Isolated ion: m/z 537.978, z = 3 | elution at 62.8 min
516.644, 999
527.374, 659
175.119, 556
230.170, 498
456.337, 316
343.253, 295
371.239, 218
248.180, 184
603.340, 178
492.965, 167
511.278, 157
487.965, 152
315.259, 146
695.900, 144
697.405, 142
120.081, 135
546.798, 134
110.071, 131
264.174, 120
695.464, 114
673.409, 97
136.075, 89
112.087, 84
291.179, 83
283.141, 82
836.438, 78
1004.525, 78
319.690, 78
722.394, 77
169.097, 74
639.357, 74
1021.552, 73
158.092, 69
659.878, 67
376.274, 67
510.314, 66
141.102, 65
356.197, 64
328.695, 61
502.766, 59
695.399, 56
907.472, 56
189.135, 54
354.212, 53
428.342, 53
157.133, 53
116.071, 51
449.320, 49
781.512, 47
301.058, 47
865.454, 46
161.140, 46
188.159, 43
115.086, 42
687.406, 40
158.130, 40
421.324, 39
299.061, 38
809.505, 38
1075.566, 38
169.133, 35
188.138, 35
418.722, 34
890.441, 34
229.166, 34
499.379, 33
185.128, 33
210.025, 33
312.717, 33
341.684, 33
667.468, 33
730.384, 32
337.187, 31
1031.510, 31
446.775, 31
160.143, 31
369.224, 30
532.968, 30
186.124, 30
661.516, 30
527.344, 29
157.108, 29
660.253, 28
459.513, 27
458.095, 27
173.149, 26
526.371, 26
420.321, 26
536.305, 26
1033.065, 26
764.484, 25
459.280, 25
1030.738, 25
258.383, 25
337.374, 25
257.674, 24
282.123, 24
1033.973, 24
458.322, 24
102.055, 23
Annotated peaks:
- y1, 175.12
- y3, 371.24
- y3++, 186.12
- y4, 527.34
- y4++, 264.17
- y5++, 328.70
- b1, 343.25
- b2, 456.34
- b3, 527.37
- b5, 695.46
- b6, 809.51
- y1-H2O, 157.11
- y1-NH3, 158.09
- y3-NH3, 354.21
- y4-NH3, 510.31
- y5-NH3, 639.36
- y5-H2O++, 319.69
- y9-CH4SO, 1021.55
- a1, 315.26
- a2, 428.34
- a3, 499.38
- a5, 667.47
- a6, 781.51
- parent-CH4SO+++, 516.64
- int PAN, 283.14
- imm(E), 102.06
- imm(R-NH3), 112.09
- cleaved tag, 230.17
Best candidate: (tmt)-IIAPANM(ox)ERPVR, 0.99
Matched intensity: 54%
Protein: Abl interactor 1 (Abi1, Q8CBW3)
Residues: 124-135
Protein's organism: Mus musculus
Neutral mass: 1610.912 Da
Order not fixed by the main ion series: P4-A5, P10-V11

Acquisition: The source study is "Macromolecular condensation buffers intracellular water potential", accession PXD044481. The biological source of the sample is Mus musculus. Conditions of this sample: material: primary lung fibroblasts; tmt channels: control, hypoosmotic, hyperosmotic, low temperature, high temperature (duplicates) mixed in one run. The peptides result from digestion with trypsin. Instrument: Q Exactive, HCD.